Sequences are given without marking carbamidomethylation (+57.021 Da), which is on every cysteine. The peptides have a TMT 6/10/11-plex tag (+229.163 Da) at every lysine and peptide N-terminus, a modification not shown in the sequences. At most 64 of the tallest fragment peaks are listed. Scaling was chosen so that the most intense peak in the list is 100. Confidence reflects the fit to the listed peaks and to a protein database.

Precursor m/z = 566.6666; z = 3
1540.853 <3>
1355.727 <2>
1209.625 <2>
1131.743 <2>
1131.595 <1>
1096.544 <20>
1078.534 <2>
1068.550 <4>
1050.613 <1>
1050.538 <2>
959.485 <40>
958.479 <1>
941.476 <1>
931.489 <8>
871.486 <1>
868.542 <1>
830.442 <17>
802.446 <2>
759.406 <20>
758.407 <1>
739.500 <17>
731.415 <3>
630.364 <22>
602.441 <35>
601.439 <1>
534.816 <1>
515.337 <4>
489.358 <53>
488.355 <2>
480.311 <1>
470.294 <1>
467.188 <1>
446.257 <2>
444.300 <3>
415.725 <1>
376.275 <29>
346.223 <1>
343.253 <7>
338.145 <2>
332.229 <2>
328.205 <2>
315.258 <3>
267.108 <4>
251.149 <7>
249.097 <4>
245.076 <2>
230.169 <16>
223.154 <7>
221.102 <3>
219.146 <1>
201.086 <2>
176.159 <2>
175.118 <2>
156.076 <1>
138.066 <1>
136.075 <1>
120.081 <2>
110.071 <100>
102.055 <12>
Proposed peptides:
1) ITADEAEHLLK: 99%
Molecular formula: C70[13C]8H130N16[15N]2O23 | Precursor mass error: +0.8 ppm | Share of listed intensity explained: 93% | Bond coverage: 10 of 10 | From protein: Glycogen [starch] synthase (NEMVEDRAFT_v1g164483, A7RZD4) | Position in protein: 251-261 | Species: Nematostella vectensis | Precursor neutral mass: 1696.978 Da
Ion assignments:
1540.853 <3> = none
1355.727 <2> = y10
1209.625 <2> = b9
1131.743 <2> = none
1131.595 <1> = none
1096.544 <20> = b8
1078.534 <2> = b8-18
1068.550 <4> = a8
1050.613 <1> = y7-18
1050.538 <2> = none
959.485 <40> = b7
958.479 <1> = none
941.476 <1> = b7-18
931.489 <8> = a7
871.486 <1> = none
868.542 <1> = y5
830.442 <17> = b6
802.446 <2> = a6
759.406 <20> = b5
758.407 <1> = none
739.500 <17> = y4
731.415 <3> = a5
630.364 <22> = b4
602.441 <35> = y3
601.439 <1> = none
534.816 <1> = y7^2+
515.337 <4> = b3
489.358 <53> = y2
488.355 <2> = none
480.311 <1> = none
470.294 <1> = y6^2+
467.188 <1> = internal-EAEH
446.257 <2> = none
444.300 <3> = b2
415.725 <1> = none
376.275 <29> = y1
346.223 <1> = none
343.253 <7> = b1
338.145 <2> = internal-AEH
332.229 <2> = none
328.205 <2> = none
315.258 <3> = a1
267.108 <4> = internal-EH
251.149 <7> = internal-HL
249.097 <4> = internal-EH-18
245.076 <2> = internal-DE
230.169 <16> = whole tag
223.154 <7> = internal-HL-28
221.102 <3> = none
219.146 <1> = none
201.086 <2> = internal-EA
176.159 <2> = none
175.118 <2> = none
156.076 <1> = none
138.066 <1> = none
136.075 <1> = none
120.081 <2> = none
110.071 <100> = immonium H
102.055 <12> = immonium E

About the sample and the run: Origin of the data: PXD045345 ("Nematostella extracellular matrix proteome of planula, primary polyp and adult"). The biological material was derived from Nematostella vectensis. Experimental condition: material: decellularized mesoglea (extracellular matrix). Digestion: trypsin. Run on Q Exactive.